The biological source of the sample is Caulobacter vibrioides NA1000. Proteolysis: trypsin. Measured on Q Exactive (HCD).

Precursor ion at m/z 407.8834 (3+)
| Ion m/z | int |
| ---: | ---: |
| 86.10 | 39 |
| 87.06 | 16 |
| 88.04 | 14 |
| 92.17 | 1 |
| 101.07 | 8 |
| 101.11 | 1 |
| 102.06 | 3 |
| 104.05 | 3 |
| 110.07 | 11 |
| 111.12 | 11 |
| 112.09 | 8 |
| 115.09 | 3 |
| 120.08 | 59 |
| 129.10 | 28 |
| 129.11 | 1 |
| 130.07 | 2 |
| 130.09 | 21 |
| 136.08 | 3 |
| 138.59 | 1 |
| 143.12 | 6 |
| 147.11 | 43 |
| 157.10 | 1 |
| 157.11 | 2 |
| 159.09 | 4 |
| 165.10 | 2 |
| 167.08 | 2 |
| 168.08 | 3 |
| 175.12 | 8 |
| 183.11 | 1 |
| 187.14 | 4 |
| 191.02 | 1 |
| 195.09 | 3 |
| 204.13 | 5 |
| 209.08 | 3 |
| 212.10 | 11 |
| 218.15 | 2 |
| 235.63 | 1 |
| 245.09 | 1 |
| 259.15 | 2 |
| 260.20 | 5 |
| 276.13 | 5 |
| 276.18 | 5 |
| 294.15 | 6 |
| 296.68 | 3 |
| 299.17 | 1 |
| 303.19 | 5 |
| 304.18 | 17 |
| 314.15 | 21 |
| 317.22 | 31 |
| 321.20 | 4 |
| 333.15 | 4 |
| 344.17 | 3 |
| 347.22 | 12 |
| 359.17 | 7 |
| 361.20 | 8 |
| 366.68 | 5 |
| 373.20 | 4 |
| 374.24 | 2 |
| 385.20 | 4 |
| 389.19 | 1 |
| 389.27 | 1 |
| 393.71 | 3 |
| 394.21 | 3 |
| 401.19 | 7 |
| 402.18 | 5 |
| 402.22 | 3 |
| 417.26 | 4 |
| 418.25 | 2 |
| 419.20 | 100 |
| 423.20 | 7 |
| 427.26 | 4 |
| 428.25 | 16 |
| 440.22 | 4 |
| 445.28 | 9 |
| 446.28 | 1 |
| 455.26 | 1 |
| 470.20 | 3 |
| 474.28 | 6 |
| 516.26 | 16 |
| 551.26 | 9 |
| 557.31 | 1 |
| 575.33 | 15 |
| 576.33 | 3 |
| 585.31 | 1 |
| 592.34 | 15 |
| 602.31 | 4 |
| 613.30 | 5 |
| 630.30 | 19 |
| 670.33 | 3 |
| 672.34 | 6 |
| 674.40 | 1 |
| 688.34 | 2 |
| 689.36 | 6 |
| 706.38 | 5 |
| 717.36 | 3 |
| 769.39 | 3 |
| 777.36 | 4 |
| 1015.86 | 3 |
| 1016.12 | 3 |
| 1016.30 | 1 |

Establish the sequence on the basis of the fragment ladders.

With a charge of 3+, the precursor at m/z 407.8834 amounts to 1220.628 Da as a neutral molecule.

y-ion series, C-terminus onward, starting at 19.018 (water plus a proton):
y1 147.11: +128.09 = K
y2 260.20: +113.09 = L/I
y3 317.22: +57.02 = G
y4 445.28: +128.06 = Q
y5 592.34: +147.06 = F
y6 706.38: +114.04 = N
Intact peptide (MH+) less the final y ion: 515.26 = an unassigned stretch

From a start of one proton (1.007), the b ions read from the N-terminal end:
b2 304.18: +303.17 = perhaps F + R (order unknown)
b3 419.20: +115.02 = D
b4 516.26: +97.06 = P
b5 630.30: +114.04 = N
b6 777.36: +147.06 = F

The steps fix (303.17 Da)DPNFQGLK, where a mass stands for residues that they leave open. L = Leu or Ile.

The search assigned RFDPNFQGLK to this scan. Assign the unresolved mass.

303.17: RF, 303.170 by calculation
Total: 1220.630 Da calculated, 1220.628 Da from the precursor.

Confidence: high, 99%
Fragment ions: y1 147.11; y2 260.20; y3 317.22; y4 445.28; y5 592.34; y5(2+) 296.68; y6 706.38; y7(2+) 402.22; b2 304.18; b3 419.20; b4 516.26; b5 630.30; b6 777.36; b6(2+) 389.19; y1-H2O 129.10; y1-NH3 130.09; y4-H2O 427.26; y4-NH3 428.25; y6-NH3 689.36; y7-NH3(2+) 393.71; b3-H2O 401.19; b3-NH3 402.18; a1 129.11; a2 276.18; PN internal 212.10; FQ internal 276.13; QGL internal 299.17; FQG internal 333.15; PNF internal 359.17; Imm-L/I 86.10; Imm-N 87.06; Imm-D 88.04; Imm-Q 101.07; Imm-K 101.11; Imm-R-NH3 112.09; Imm-F 120.08; y7-NH3(2+) 13C 394.21